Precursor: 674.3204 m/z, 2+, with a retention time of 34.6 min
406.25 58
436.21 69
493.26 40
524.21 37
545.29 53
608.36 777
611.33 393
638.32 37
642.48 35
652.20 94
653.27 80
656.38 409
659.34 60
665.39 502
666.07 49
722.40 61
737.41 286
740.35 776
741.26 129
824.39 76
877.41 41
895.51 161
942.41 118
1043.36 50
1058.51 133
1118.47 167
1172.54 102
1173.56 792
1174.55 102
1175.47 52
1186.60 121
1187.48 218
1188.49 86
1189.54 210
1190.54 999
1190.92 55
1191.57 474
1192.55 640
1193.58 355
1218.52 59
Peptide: (tmtpro)-TSDESAYDR
Assignment confidence: 99%
PTMs: a TMTpro tag on the N-terminus
Explained intensity: 51%
Source protein: GMP reductase (guaB1, A0ABY3WRM5)
Species: Streptomyces formicae
Residues whose order the peaks leave open: none
Annotated peaks: 524.21 (y4), 611.33 (y5), 740.35 (y6), 942.41 (y8), 406.25 (b1), 493.26 (b2), 608.36 (b3), 737.41 (b4), 824.39 (b5), 895.51 (b6), 1058.51 (b7), 1173.56 (b8), 436.21 (y3-NH3), 722.40 (y6-H2O), 877.41 (b6-H2O), 665.39 (prec-H2O^2+), 741.26 (y6 iso1), 1174.55 (b8 iso1)

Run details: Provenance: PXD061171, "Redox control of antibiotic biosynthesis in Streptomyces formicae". The sample analysed here came from Streptomyces formicae. Conditions of this sample: material: whole-cell biomass; medium: SFM agar; time: 5 days growth. Protease used: trypsin. The mass spectrometer used was Orbitrap Eclipse, with CID as the fragmentation method. MS2 resolution: low (0.5 m/z tolerance).